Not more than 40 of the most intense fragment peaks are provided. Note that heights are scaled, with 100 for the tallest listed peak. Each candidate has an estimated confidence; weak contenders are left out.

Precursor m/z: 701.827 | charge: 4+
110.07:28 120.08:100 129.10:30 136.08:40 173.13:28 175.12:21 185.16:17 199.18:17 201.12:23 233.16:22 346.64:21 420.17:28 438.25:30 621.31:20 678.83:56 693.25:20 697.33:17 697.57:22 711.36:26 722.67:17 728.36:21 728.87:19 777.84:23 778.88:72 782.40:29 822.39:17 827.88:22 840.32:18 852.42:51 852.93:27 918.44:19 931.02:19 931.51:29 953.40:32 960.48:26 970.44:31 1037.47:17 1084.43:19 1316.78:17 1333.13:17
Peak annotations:
438.25 y4
711.36 y6 +C(cam)L
782.40 y7 +A
621.31 y11++
678.83 y12++ +D
728.36 y13++ +V
778.88 y14++ +T
852.42 y15++ +F
970.44 b8
129.10 y1-H2O
693.25 b6-NH3
346.64 b6-H2O++
840.32 b7-NH3
420.17 b7-H2O++
953.40 b8-NH3
1084.43 b9-NH3
697.33 p-H2O++++
697.57 p-NH3++++
173.13 int. TV-CO
201.12 int. TV
110.07 imm(H)
120.08 imm(F)
Call: QEDAHEFLMFTVDAMEKAC(cam)LPGHK [90%]
Modifications: carbamidomethylation on C19 | Formula: C122H186N32O38S3 | Calculated mass: 2803.2768 Da | Share of listed intensity explained: 65% | Order not shown by the fragments: Q1-L8, A14-K17, C19-L20, P21-K24

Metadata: Fragmentation mode: HCD. Source: synthetic peptides.